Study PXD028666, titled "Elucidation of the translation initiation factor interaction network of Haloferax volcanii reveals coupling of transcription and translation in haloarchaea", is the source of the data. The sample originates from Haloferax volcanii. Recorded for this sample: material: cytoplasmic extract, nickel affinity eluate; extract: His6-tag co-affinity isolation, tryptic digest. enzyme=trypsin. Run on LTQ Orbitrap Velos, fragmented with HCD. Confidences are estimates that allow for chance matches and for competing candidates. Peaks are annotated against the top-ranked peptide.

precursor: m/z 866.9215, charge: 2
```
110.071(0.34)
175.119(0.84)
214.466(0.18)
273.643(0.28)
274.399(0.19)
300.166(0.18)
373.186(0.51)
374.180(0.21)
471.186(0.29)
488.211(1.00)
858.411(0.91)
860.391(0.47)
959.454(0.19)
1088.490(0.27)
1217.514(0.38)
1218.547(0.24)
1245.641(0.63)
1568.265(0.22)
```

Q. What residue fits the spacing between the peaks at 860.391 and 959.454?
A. The match is valine (V): gap 99.063, residue mass 99.068.

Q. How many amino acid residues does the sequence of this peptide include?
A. The peptide has 15 residues.

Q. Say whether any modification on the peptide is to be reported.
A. The answer is no.

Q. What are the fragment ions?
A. 175.119 y1 | 1245.641 y11 | 373.186 b3 | 488.211 b4 | 860.391 b8 | 959.454 b9 | 1088.490 b10 | 1217.514 b11 | 471.186 b4-NH3 | 858.411 p-NH3^2+

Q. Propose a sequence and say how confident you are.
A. RTDDAETAVEEIVER
Match confidence: confident

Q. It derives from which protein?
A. TATA-box-binding protein 2 (tbp2, D4H071), residues 164 to 178.